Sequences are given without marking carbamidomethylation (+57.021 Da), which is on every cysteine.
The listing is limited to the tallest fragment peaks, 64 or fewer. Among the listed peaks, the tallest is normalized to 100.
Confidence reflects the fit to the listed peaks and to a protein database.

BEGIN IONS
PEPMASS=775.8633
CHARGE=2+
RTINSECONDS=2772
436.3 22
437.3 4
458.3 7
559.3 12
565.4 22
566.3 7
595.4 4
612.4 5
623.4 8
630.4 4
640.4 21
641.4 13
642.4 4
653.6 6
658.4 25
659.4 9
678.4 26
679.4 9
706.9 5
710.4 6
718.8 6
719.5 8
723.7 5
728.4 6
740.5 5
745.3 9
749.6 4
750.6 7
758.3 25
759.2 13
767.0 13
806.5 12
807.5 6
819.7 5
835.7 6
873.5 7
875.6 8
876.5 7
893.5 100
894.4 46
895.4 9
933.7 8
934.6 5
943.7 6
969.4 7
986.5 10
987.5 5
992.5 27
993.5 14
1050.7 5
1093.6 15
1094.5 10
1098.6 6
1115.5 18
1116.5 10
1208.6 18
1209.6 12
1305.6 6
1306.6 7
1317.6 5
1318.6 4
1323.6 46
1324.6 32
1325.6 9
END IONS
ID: NLDDTVSQLESDSK
P(correct): 99%
Modified residues: none
Elemental formula: C62H103N17O29
Calculated mass: 1549.7108 Da
Precursor mass error: +0.8 ppm
Backbone bonds with an ion: 10 of 13
Residues the ladder does not order: N1-L2, S11-D12, S13-K14
Fragment annotation: 436.3 (y4+), 437.3 (y4+ isotope), 458.3 (b4+), 559.3 (b5+), 565.4 (y5+), 566.3 (y5+ isotope), 630.4 (a6+), 640.4 (b6-H2O+), 658.4 (b6+), 659.4 (b6+ isotope), 678.4 (y6+), 679.4 (y6+ isotope), 728.4 (b7-NH3+), 745.3 (b7+), 767.0 (prec-H2O++), 806.5 (y7+), 807.5 (y7+ isotope), 873.5 (b8+), 875.6 (y8-H2O+), 893.5 (y8+), 894.4 (y8+ isotope), 969.4 (b9-NH3+), 986.5 (b9+), 987.5 (b9+ isotope), 992.5 (y9+), 993.5 (y9+ isotope), 1093.6 (y10+), 1094.5 (y10+ isotope), 1098.6 (b10-NH3+), 1115.5 (b10+), 1116.5 (b10+ isotope), 1208.6 (y11+), 1209.6 (y11+ isotope), 1305.6 (y12-H2O+), 1306.6 (y12-NH3+), 1317.6 (b12+), 1318.6 (b12+ isotope), 1323.6 (y12+), 1324.6 (y12+ isotope)

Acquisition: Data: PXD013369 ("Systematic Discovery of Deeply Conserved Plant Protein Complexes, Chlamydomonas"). Taxon: Chlamydomonas reinhardtii. Sample conditions: run type: fraction series; material: whole cells; fraction: 50. The proteins underwent trypsin digestion. Fragmentation = CID. Low-resolution MS/MS; allow 0.5 m/z on fragment masses.